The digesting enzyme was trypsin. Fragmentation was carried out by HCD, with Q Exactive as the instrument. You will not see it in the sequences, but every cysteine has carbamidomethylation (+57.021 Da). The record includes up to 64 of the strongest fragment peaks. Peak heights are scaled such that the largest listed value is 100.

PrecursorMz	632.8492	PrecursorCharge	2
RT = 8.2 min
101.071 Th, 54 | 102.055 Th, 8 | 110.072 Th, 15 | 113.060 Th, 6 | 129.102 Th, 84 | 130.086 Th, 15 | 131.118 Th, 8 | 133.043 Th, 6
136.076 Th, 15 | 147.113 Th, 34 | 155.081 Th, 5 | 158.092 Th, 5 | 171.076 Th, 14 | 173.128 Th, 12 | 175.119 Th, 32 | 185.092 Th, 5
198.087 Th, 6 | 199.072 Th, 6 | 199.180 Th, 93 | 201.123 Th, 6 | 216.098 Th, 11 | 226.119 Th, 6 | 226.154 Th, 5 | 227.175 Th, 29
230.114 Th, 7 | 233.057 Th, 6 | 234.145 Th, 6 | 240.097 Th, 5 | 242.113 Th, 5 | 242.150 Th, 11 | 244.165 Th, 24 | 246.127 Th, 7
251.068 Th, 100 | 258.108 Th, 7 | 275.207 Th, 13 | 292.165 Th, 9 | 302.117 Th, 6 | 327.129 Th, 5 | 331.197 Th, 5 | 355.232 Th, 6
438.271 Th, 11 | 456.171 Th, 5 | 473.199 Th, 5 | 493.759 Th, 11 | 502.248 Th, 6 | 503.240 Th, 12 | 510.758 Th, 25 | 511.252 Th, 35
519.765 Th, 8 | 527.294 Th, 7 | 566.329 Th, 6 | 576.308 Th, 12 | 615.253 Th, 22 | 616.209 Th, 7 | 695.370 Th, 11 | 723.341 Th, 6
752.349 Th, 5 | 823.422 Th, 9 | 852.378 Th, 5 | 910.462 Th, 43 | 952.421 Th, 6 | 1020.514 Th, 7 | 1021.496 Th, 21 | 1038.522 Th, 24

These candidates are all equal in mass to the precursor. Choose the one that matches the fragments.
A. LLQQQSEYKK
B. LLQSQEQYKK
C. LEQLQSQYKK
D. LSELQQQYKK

LLQSQEQYKK, labeled B. How many b and y ions match? 9 for A, 12 for B, 5 for C and 6 for D.

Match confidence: 0.99
Ions assigned: 101.071 (immonium Q), 102.055 (immonium E), 129.102 (y1-H2O), 130.086 (y1-NH3), 136.076 (immonium Y), 147.113 (y1), 198.087 (int(QS-H2O)), 199.180 (a2), 216.098 (int(QS)), 227.175 (b2), 230.114 (int(QE-CO)), 240.097 (int(QE-H2O)), 242.150 (int(LQ)), 258.108 (int(QE)), 275.207 (y2), 292.165 (int(YK)), 355.232 (b3), 438.271 (y3), 473.199 (int(QSQE)), 510.758 (y8-H2O^2), 511.252 (y8-NH3^2), 519.765 (y8^2), 566.329 (y4), 576.308 (y9^2), 695.370 (y5), 823.422 (y6), 910.462 (y7), 1020.514 (y8-H2O), 1021.496 (y8-NH3), 1038.522 (y8)